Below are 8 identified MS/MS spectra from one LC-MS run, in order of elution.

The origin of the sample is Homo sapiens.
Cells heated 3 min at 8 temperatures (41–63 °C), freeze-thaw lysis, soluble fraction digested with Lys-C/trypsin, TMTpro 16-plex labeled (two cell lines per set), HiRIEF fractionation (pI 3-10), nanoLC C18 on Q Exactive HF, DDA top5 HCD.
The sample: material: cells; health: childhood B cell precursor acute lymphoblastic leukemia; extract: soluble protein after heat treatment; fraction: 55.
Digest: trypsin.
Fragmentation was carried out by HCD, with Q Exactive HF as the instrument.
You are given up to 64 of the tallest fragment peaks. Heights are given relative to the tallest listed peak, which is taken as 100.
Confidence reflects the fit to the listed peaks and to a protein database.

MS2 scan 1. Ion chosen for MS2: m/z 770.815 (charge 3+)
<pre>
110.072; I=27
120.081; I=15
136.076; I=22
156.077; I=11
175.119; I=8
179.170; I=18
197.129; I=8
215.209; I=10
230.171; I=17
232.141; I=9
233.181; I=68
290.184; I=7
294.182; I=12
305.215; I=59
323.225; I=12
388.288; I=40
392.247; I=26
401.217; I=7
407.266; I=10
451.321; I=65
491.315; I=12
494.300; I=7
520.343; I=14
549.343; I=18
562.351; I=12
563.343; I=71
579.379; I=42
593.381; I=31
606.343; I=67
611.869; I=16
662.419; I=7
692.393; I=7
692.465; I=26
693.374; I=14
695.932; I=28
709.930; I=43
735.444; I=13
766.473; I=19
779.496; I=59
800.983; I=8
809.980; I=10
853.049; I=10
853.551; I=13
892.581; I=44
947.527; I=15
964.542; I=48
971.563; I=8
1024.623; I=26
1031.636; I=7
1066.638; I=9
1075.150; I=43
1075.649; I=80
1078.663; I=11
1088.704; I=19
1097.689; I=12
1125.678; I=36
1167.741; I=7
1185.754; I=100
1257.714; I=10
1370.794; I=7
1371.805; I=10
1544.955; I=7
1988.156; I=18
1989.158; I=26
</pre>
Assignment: (tmtpro)-SVDSK(tmtpro)PPVISLQK(tmtpro) - 0.99
Fragment assignments: 451.321 [y1], 579.379 [y2], 692.465 [y3], 779.496 [y4], 892.581 [y5], 1088.704 [y7], 1185.754 [y8], 593.381 [y8(2+)], 853.049 [y10(2+)], 392.247 [b1], 491.315 [b2], 606.343 [b3], 693.374 [b4], 1125.678 [b5], 563.343 [b5(2+)], 611.869 [b6(2+)], 709.930 [b8(2+)], 766.473 [b9(2+)], 809.980 [b10(2+)], 562.351 [y2-17], 1167.741 [y8-18], 800.983 [b10-18(2+)], 1097.689 [a5], 197.129 [int. PV], 294.182 [int. PPV], 407.266 [int. PPVI], 494.300 [int. PPVIS], 520.343 [int. SK(tmtpro)], 305.215 [cleaved tag], 853.551 [y10(2+)+i]

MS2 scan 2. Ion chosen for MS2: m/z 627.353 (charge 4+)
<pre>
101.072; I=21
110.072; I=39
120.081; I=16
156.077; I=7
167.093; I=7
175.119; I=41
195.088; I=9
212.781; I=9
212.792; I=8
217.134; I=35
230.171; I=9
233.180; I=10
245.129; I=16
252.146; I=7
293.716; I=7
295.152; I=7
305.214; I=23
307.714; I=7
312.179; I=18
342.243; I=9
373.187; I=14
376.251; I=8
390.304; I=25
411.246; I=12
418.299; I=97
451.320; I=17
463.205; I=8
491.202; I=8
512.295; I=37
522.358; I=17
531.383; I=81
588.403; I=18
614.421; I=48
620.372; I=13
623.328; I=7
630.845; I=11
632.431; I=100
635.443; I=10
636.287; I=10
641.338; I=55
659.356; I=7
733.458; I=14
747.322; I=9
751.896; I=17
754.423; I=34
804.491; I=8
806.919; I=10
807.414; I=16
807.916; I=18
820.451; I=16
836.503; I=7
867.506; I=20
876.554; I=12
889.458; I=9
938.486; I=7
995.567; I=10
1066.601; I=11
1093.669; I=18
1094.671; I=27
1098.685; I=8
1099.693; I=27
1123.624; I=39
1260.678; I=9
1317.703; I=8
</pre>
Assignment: (tmtpro)-ILTPFQGQGHGAQLLETVHR - 0.99
Fragment assignments: 175.119 [y1], 312.179 [y2], 411.246 [y3], 512.295 [y4], 641.338 [y5], 754.423 [y6], 252.146 [y6(3+)], 867.506 [y7], 995.567 [y8], 1066.601 [y9], 1123.624 [y10], 1260.678 [y11], 630.845 [y11(2+)], 1317.703 [y12], 659.356 [y12(2+)], 751.896 [y14(2+)], 889.458 [y16(2+)], 418.299 [b1], 531.383 [b2], 632.431 [b3], 876.554 [b5], 820.451 [b13(2+)], 295.152 [y2-17], 623.328 [y5-18], 806.919 [y15-18(2+)], 807.414 [y15-17(2+)], 614.421 [b3-18], 390.304 [a1], 167.093 [int. GH-28], 195.088 [int. GH], 217.134 [int. PF-28], 245.129 [int. PF], 373.187 [int. PFQ], 101.072 [immonium Q], 110.072 [immonium H], 120.081 [immonium F], 305.214 [cleaved tag], 807.916 [y15-17(2+)+i]

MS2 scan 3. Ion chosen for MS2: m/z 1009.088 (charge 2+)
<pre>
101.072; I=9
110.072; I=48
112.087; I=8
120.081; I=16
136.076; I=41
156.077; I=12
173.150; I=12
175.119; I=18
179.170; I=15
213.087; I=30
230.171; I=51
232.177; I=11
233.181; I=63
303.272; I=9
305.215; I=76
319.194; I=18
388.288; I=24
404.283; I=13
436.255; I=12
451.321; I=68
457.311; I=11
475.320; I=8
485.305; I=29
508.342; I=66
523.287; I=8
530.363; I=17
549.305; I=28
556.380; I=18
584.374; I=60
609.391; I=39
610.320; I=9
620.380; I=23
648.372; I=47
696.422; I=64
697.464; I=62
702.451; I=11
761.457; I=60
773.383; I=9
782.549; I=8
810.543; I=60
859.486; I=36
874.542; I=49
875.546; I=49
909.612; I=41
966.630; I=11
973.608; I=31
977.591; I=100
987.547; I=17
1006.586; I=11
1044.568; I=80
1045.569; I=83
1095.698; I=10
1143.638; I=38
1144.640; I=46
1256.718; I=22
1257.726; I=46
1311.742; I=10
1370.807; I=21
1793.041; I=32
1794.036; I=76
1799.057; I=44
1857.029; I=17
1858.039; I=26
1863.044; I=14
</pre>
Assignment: (tmtpro)-PM(ox)VLLVGQYSTGK(tmtpro) - 0.99
Fragment assignments: 451.321 [y1], 508.342 [y2], 609.391 [y3], 696.422 [y4], 859.486 [y5], 987.547 [y6], 1044.568 [y7], 1143.638 [y8], 1256.718 [y9], 549.305 [b2], 648.372 [b3], 761.457 [b4], 874.542 [b5], 973.608 [b6], 485.305 [b2-64], 584.374 [b3-64], 810.543 [b5-64], 909.612 [b6-64], 966.630 [b7-64], 620.380 [a3], 101.072 [immonium Q], 136.076 [immonium Y], 305.215 [cleaved tag], 875.546 [b5+i], 1045.569 [y7+i], 1144.640 [y8+i]

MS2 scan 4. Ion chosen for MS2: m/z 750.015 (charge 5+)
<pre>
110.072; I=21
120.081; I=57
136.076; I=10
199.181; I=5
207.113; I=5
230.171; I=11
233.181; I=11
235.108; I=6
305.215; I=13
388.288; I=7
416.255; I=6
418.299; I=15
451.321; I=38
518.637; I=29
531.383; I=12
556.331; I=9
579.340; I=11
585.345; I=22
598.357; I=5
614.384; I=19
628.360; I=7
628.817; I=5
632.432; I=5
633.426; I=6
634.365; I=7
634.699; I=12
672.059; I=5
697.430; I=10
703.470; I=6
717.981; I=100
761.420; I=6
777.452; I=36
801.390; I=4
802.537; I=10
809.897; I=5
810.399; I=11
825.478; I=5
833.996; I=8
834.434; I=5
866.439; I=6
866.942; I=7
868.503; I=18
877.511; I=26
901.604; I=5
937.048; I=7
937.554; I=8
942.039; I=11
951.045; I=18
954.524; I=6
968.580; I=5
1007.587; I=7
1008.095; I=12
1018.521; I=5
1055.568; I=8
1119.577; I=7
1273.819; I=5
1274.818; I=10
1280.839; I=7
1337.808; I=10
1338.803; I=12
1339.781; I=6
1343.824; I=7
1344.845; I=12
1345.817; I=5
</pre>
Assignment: (tmtpro)-RK(tmtpro)PVEGYDISFLITNFHTEQM(ox)YK(tmtpro) at M+1 - 0.99
Fragment assignments: 451.321 [y1], 614.384 [y2], 761.420 [y3], 1018.521 [y5], 1119.577 [y6], 628.817 [y7(2+)], 809.897 [y10(2+)], 866.439 [y11(2+)], 777.452 [b8(2+)], 518.637 [b8(3+)], 833.996 [b9(2+)], 556.331 [b9(3+)], 877.511 [b10(2+)], 585.345 [b10(3+)], 951.045 [b11(2+)], 634.365 [b11(3+)], 1007.587 [b12(2+)], 672.059 [b12(3+)], 954.524 [y5-64], 1055.568 [y6-64], 801.390 [y10-17(2+)], 825.478 [b9-17(2+)], 868.503 [b10-18(2+)], 942.039 [b11-18(2+)], 207.113 [int. SF-28], 235.108 [int. SF], 110.072 [immonium H], 120.081 [immonium F], 136.076 [immonium Y], 305.215 [cleaved tag], 634.699 [b11(3+)+i], 810.399 [y10(2+)+i], 866.942 [y11(2+)+i], 1008.095 [b12(2+)+i]

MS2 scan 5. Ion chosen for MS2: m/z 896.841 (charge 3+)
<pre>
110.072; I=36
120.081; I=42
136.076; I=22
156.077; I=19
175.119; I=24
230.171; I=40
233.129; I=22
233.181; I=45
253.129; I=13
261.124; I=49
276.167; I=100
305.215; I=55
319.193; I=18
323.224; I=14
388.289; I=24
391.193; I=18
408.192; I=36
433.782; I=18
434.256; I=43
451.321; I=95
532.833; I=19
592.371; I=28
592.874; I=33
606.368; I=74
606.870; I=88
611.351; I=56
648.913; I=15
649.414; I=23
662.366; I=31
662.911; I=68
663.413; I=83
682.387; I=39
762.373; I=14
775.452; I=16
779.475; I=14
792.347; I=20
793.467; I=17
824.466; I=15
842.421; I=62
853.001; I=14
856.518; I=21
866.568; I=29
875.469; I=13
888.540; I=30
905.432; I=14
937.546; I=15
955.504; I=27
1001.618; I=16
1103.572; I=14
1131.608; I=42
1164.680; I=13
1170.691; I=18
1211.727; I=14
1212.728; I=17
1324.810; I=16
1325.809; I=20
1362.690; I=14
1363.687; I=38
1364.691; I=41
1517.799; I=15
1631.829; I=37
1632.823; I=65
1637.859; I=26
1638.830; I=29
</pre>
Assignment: (tmtpro)-EK(tmtpro)PTFIPYFIC(cam)AC(cam)K(tmtpro) at M+2 - 0.99
Fragment assignments: 451.321 [y1], 611.351 [y2], 682.387 [y3], 842.421 [y4], 955.504 [y5], 1362.690 [y8], 434.256 [b1], 866.568 [b2], 433.782 [b2(2+)], 532.833 [b4(2+)], 1211.727 [b5], 606.368 [b5(2+)], 1324.810 [b6], 662.911 [b6(2+)], 408.192 [int. PYF], 120.081 [immonium F], 136.076 [immonium Y], 305.215 [cleaved tag], 606.870 [b5(2+)+i], 663.413 [b6(2+)+i], 1212.728 [b5+i], 1325.809 [b6+i], 1363.687 [y8+i], 1364.691 [y8+2i]

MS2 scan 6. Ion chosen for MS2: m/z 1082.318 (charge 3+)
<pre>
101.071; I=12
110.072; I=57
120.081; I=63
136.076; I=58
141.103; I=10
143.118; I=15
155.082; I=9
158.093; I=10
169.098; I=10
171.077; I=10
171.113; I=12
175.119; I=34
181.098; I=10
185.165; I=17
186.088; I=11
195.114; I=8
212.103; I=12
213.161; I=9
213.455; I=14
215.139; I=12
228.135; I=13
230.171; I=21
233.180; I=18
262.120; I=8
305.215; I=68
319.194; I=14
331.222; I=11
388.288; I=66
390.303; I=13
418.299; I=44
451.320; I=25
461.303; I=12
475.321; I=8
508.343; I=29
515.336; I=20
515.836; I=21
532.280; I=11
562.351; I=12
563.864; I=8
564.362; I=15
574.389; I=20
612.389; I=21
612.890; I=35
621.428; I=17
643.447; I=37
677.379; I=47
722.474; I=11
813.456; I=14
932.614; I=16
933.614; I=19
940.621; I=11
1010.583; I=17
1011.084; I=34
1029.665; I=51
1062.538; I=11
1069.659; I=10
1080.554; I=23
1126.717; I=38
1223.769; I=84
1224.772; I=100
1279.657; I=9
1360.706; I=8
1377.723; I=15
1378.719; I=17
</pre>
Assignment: (tmtpro)-IGSN(deam)NSTTPTVPLK(tmtpro)PPPPLTLGK(tmtpro) at M+2 - 0.90
Fragment assignments: 451.320 [y1], 508.343 [y2], 621.428 [y3], 722.474 [y4], 932.614 [y6], 1029.665 [y7], 515.336 [y7(2+)], 1126.717 [y8], 563.864 [y8(2+)], 1223.769 [y9], 612.389 [y9(2+)], 933.614 [y12(2+)], 418.299 [b1], 475.321 [b2], 562.351 [b3], 677.379 [b4], 1080.554 [b8], 1377.723 [b11], 1010.583 [b14(2+)], 1062.538 [b8-18], 390.303 [a1], 643.447 [int. PLK(tmtpro)], 940.621 [int. PTVPLK(tmtpro)], 305.215 [cleaved tag], 515.836 [y7(2+)+i], 564.362 [y8(2+)+i], 612.890 [y9(2+)+i], 1011.084 [b14(2+)+i], 1224.772 [y9+i], 1378.719 [b11+i]

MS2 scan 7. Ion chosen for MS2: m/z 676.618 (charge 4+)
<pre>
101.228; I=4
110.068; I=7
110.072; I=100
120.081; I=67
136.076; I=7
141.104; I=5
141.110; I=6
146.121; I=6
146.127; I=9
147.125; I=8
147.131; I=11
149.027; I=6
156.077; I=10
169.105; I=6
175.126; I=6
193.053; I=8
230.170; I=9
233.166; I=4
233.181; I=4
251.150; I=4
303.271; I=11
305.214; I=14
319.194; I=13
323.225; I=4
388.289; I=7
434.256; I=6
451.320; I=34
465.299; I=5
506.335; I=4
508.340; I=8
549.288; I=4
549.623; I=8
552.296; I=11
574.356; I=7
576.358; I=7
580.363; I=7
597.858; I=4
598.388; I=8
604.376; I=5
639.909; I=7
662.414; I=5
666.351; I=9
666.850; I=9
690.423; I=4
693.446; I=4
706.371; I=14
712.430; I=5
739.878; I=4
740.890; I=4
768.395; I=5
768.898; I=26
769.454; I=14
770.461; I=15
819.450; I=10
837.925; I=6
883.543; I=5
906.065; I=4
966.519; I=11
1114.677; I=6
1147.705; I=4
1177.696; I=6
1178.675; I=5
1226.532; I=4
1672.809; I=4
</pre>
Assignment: (tmtpro)-ESGQLFHIDFGHFLGNFK(tmtpro) at M+2 - 0.99
Fragment assignments: 451.320 [y1], 598.388 [y2], 712.430 [y3], 769.454 [y4], 434.256 [b1], 706.371 [b4], 819.450 [b5], 966.519 [b6], 552.296 [b7(2+)], 666.351 [b9(2+)], 739.878 [b10(2+)], 768.395 [b11(2+)], 251.150 [int. HI], 110.072 [immonium H], 120.081 [immonium F], 305.214 [cleaved tag], 666.850 [b9(2+)+i], 768.898 [b11(2+)+i], 770.461 [y4+i]

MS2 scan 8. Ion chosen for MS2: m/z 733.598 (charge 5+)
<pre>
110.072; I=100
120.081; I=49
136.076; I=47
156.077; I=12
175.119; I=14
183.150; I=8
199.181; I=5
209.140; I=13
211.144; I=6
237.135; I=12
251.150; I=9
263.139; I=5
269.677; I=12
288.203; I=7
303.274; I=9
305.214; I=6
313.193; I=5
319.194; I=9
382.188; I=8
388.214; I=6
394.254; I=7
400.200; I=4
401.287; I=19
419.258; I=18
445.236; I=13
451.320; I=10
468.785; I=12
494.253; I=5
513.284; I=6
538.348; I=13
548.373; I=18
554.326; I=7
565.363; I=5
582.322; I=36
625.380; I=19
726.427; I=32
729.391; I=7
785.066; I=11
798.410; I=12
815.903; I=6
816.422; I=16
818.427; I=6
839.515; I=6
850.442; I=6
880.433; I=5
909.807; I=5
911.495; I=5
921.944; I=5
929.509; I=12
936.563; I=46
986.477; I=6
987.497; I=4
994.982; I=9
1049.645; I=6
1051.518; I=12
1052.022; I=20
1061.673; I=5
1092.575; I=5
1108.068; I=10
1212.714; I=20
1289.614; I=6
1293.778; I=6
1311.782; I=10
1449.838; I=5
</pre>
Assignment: (tmtpro)-NYFSLYC(cam)LHQETQLIHVYLPLTSHILR at M+1 - 0.99
Fragment assignments: 175.119 [y1], 288.203 [y2], 401.287 [y3], 538.348 [y4], 269.677 [y4(2+)], 625.380 [y5], 313.193 [y5(2+)], 726.427 [y6], 839.515 [y7], 936.563 [y8], 468.785 [y8(2+)], 1049.645 [y9], 1212.714 [y10], 1311.782 [y11], 419.258 [b1], 582.322 [b2], 729.391 [b3], 816.422 [b4], 929.509 [b5], 1092.575 [b6], 815.903 [b10(2+)], 880.433 [b11(2+)], 994.982 [b13(2+)], 1051.518 [b14(2+)], 1108.068 [b15(2+)], 909.807 [b19(3+)], 1293.778 [y11-18], 798.410 [b4-18], 911.495 [b5-18], 921.944 [b12-18(2+)], 554.326 [a2], 183.150 [int. LP-28], 209.140 [int. HV-28], 211.144 [int. LP], 237.135 [int. HV], 251.150 [int. LH], 263.139 [int. VY], 400.200 [int. HVY], 513.284 [int. IHVY], 110.072 [immonium H], 120.081 [immonium F], 136.076 [immonium Y], 305.214 [cleaved tag], 1052.022 [b14(2+)+i]